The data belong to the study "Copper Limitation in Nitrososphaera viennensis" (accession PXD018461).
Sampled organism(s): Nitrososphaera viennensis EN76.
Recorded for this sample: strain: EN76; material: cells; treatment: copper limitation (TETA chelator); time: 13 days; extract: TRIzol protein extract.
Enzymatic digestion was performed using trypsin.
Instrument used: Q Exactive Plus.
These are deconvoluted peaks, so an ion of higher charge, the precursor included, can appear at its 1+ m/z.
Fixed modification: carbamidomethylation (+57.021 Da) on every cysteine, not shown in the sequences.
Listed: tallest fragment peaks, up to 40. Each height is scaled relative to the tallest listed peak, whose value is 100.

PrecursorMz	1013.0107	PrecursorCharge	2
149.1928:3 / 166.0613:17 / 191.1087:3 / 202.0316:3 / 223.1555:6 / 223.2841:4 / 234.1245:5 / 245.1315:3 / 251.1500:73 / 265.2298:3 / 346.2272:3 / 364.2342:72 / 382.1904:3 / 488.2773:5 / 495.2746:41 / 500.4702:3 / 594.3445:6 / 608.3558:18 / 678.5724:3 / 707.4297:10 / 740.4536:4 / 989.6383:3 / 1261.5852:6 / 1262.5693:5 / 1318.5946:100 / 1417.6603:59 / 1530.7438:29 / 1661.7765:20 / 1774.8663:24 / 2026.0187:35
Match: IHLMLVGGNYMGNHELAR, 90%
PTMs: none; Theoretical neutral mass: 2024.0084 Da; Intensity explained: 83%; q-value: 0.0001; Protein match: Uncharacterized protein (NVIE_014250, A0A060HK41); Taxon: Nitrososphaera viennensis; Precursor neutral mass: 2024.007 Da
Assignments: 223.1555 (a2) | 245.1315 (int(LM)) | 251.1500 (b2) | 346.2272 (b3-H2O) | 364.2342 (b3) | 382.1904 (int(HLM)) | 488.2773 (y4) | 495.2746 (b4) | 608.3558 (b5) | 707.4297 (b6) | 1261.5852 (y11) | 1318.5946 (y12) | 1417.6603 (y13) | 1530.7438 (y14) | 1661.7765 (y15) | 1774.8663 (y16)